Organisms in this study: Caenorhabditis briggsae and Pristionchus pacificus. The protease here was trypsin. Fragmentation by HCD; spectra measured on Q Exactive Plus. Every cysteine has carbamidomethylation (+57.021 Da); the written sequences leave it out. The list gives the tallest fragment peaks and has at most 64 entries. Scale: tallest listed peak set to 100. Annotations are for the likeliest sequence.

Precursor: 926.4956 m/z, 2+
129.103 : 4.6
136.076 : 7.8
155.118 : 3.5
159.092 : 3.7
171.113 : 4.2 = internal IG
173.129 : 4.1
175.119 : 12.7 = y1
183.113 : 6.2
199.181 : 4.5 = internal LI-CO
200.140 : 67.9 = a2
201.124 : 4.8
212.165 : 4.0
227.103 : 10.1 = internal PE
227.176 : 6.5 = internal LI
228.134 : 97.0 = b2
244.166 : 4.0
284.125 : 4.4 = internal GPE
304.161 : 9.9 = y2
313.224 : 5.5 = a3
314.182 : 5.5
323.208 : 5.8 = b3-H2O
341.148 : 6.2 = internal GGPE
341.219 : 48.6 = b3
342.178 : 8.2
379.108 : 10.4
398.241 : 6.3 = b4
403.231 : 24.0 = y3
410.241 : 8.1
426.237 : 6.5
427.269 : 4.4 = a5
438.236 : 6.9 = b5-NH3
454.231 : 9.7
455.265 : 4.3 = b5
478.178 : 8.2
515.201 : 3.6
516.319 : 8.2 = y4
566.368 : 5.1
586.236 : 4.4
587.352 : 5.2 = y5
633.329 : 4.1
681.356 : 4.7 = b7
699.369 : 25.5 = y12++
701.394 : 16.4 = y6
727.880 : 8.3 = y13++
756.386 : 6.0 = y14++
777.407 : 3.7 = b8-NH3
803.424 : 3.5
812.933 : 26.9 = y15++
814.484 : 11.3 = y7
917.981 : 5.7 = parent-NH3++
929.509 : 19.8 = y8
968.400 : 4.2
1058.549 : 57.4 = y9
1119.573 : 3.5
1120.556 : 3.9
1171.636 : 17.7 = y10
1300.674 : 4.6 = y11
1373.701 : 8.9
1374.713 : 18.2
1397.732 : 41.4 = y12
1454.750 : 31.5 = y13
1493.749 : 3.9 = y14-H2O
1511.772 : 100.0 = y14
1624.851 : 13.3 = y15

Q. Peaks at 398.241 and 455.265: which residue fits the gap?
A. They sit 57.024 apart, and that matches glycine (G) (residue mass 57.021).

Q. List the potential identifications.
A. NLIGGPEIEDINAIVER (99%)

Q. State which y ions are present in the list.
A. y1, y2, y3, y4, y5, y6, y7, y8, y9, y10, y11, y12, y13, y14 and y15.

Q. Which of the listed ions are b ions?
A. b2, b3, b4, b5 and b7.

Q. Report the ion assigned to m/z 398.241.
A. The peak at m/z 398.241 belongs to b4, i.e. the first 4 residues (NLIG), charge 1+.

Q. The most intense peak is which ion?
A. Peak at m/z 1511.772, assigned y14: the last 14 residues (GGPEIEDINAIVER), charge 1+.